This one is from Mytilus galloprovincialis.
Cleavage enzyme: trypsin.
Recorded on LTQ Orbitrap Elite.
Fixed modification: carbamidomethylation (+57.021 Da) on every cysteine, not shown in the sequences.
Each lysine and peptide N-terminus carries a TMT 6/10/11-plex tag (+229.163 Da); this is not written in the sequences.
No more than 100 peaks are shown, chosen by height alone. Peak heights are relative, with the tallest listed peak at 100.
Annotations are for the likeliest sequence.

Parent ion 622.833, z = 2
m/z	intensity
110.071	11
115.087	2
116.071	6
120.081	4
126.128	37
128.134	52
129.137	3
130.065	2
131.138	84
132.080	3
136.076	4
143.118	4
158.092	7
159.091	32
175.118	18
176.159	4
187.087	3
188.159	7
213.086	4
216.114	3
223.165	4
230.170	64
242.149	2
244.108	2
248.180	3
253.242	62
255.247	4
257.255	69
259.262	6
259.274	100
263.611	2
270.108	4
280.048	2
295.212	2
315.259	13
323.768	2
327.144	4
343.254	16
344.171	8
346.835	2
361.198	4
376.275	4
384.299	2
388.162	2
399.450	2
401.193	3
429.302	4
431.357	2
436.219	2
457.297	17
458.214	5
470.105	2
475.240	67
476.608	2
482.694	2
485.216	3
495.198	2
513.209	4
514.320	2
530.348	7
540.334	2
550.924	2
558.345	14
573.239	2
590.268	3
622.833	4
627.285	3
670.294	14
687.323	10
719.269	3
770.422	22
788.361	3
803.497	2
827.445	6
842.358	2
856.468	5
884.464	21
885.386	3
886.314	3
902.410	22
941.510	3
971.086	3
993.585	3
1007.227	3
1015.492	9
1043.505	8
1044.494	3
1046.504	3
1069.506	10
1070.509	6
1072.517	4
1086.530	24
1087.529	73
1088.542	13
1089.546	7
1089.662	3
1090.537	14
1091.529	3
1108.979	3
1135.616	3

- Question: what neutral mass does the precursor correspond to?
  1243.651 Da, calculated as (m/z − 1.00728) × 2.

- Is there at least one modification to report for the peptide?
  Yes, it has deamidation on N5.

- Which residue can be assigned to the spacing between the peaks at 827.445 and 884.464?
  The step is 57.019; glycine (G) has residue mass 57.021 and matches it.

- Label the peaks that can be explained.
  131.14 = tag reporter, 475.24 = y4, 230.17 = cleaved tag, 128.13 = tag reporter, 126.13 = tag reporter, 159.09 = immonium W, 902.41 = y8, 770.42 = b5, 884.46 = b7, 175.12 = y1, 457.30 = b2, 343.25 = b1, 670.29 = y6-NH3, 558.35 = b3, 315.26 = a1, 687.32 = y6, 344.17 = y2-NH3, 530.35 = a3, 158.09 = y1-NH3, 827.45 = b6, 458.21 = y4-NH3, 856.47 = a7, 270.11 = internal PN[+0.9840]G, 622.83 = parent^2, 513.21 = internal PN[+0.9840]GGW, 361.20 = y2, 429.30 = a2, 129.14 = tag reporter, 885.39 = y8-NH3, 788.36 = y7, 401.19 = y3-NH3, 590.27 = y5, 573.24 = y5-NH3, 540.33 = b3-H2O

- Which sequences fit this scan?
  - LNTPN[+0.9840]GGWR [very high]

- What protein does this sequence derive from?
  Large ribosomal subunit protein uL30 (MGAL_10B033177, A0A8B6E6I0), residues 221 to 229.